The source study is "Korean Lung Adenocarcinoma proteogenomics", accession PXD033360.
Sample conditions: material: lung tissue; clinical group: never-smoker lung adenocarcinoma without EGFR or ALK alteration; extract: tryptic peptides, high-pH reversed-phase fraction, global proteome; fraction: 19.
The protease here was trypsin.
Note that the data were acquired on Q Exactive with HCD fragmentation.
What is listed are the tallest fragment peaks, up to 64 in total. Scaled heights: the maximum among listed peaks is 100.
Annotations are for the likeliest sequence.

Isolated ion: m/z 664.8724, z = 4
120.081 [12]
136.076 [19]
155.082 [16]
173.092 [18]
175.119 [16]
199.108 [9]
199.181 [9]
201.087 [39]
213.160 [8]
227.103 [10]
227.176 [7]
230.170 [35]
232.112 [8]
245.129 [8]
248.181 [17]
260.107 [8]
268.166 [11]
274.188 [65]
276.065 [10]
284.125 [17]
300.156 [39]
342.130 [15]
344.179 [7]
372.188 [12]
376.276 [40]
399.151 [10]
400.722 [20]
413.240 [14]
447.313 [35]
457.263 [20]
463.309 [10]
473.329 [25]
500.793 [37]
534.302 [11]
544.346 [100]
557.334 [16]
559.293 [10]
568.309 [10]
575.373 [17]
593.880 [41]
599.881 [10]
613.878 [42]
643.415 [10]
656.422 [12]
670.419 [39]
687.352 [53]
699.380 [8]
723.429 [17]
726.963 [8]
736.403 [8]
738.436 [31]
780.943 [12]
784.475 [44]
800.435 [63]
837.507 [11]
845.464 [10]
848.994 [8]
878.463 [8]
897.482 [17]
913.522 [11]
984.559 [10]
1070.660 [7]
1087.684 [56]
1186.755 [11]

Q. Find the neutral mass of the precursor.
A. Computed: 2655.460 Da. Method: (m/z − 1.00728) × 4.

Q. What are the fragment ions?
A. y(1) +K(tmt) 376.28 | y(2) +P 473.33 | y(7) 1087.68 | y(7)^2+ 544.35 | y(8) +V 1186.76 | y(8)^2+ 593.88 | y(9)^2+ +V 643.42 | y(10)^2+ +C(cam) 723.43 | y(11)^2+ +D 780.94 | y(12)^2+ +E 845.46 | b(2) +AE 201.09 | b(3) +V 300.16 | b(4) +L 413.24 | y(7)-17 1070.66 | a(2) 173.09 | int. GPE 284.13 | int. PED 342.13 | int. GPED 399.15 | imm. F 120.08 | cleaved tag 230.17

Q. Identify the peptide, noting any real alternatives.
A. AEVLISTVGPEDC(cam)VVPFLTRPK(tmt)
Reliability: confident
Lower-ranked matches: none found